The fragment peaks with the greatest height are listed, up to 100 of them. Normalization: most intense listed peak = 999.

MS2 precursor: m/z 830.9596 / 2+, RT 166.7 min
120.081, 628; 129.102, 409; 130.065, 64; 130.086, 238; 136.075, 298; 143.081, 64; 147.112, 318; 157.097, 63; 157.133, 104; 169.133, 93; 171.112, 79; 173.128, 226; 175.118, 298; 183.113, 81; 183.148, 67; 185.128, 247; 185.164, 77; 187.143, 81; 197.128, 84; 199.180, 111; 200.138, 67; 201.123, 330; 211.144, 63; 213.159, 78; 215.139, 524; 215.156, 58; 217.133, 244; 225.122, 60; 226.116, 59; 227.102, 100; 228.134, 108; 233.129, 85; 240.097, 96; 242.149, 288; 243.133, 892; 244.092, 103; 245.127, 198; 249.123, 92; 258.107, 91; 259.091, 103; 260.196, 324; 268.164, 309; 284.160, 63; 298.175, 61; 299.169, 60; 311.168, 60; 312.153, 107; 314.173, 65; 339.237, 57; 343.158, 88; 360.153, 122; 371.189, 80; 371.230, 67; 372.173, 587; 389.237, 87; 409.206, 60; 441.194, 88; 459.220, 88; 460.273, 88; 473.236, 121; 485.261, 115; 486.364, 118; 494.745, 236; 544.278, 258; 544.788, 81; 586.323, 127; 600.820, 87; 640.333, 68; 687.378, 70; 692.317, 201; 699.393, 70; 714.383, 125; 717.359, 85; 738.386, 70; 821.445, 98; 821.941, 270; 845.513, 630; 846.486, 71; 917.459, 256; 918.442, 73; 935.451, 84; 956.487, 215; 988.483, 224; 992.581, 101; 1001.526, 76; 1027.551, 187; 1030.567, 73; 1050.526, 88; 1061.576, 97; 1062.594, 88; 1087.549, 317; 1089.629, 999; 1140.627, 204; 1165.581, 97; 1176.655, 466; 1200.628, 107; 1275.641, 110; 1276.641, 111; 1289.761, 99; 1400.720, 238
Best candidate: IEQ[Deamidated]LSPFPFDLLLK
Reliability: 99%
PTMs: deamidation on Q3
Formula: C81H125N15O22
Calculated mass: 1659.9124 Da
Precursor error: -4.6 ppm
Matched intensity: 41%
Organism: Homo sapiens
Measured neutral mass: 1659.905 Da
Residues whose order the peaks leave open: I1-E2, P8-D10
Identified fragments:
| m/z | ion |
|---|---|
| 120.081 | F immonium |
| 129.102 | y(1)-H2O |
| 130.086 | y(1)-NH3 |
| 147.112 | y(1) |
| 215.139 | a(2) |
| 225.122 | b(2)-H2O |
| 243.133 | b(2) |
| 260.196 | y(2) |
| 298.175 | int LSP |
| 360.153 | int PFD |
| 372.173 | b(3) |
| 473.236 | int PFDL |
| 485.261 | b(4) |
| 486.364 | y(4) |
| 586.323 | int PFDLL |
| 717.359 | int PFPFDL |
| 845.513 | y(7) |
| 992.581 | y(8) |
| 1089.629 | y(9) |
| 1176.655 | y(10) |
| 1289.761 | y(11) |

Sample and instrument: The sample is from Homo sapiens. Sample conditions: run type: fraction series; strain: HEK293; material: cells; dose: 1 mg peptide; fraction: 02. Cleaved with trypsin. Fragmentation mode: HCD.